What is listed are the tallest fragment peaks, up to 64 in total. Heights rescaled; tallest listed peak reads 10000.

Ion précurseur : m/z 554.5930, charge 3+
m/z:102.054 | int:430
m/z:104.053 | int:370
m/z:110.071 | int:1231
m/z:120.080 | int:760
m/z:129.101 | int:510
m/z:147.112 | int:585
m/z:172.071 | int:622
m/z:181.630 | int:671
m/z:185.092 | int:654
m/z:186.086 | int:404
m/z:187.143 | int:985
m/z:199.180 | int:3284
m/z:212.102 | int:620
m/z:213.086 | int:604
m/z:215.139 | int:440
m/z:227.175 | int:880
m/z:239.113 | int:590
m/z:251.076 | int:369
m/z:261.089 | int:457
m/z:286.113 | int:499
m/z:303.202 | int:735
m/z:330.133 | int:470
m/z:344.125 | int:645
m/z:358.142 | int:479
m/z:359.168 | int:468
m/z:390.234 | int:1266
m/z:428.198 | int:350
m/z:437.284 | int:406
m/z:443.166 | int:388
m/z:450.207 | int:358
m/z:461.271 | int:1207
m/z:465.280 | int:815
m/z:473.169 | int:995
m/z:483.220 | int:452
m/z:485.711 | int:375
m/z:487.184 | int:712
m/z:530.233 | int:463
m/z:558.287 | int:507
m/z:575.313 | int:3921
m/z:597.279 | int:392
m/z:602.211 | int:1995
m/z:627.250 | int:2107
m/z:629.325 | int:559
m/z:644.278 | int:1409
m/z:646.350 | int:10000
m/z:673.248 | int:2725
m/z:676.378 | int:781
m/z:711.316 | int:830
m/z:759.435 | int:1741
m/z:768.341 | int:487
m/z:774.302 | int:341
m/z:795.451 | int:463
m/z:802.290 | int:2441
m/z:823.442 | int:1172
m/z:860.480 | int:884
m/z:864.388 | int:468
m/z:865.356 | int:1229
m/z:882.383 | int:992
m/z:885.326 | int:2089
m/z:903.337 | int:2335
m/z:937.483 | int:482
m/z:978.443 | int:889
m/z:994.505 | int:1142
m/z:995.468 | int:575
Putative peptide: DPMEEAETIANASGVK (confidence 99%)
Modifications: none | Precursor error: -2.6 ppm | Explained intensity: 59% | Bond coverage: 13 of 15 | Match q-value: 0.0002 | Residues the ladder does not order: D1-P2, G14-V15
Identified fragments: 102.054: imm(E), 104.053: imm(M), 129.101: y1-H2O, 147.112: y1, 185.092: a2, 186.086: internal AN, 187.143: internal TI-CO, 213.086: b2, 215.139: internal TI, 261.089: internal ME, 303.202: y3, 344.125: b3, 358.142: internal PME, 390.234: y4, 461.271: y5, 473.169: b4, 487.184: internal PMEE, 558.287: y6-NH3, 575.313: y6, 602.211: b5, 629.325: y7-NH3, 646.350: y7, 673.248: b6, 759.435: y8, 802.290: b7, 860.480: y9, 885.326: b8-H2O, 903.337: b8

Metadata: The biological source of the sample is Arabidopsis thaliana. Sample conditions: genotype: DCS2 overexpression (YFP tag); treatment: immunoprecipitation bait DCS2 (YFP tag). Proteins were digested with trypsin. Instrument = Orbitrap Fusion; fragmentation = HCD.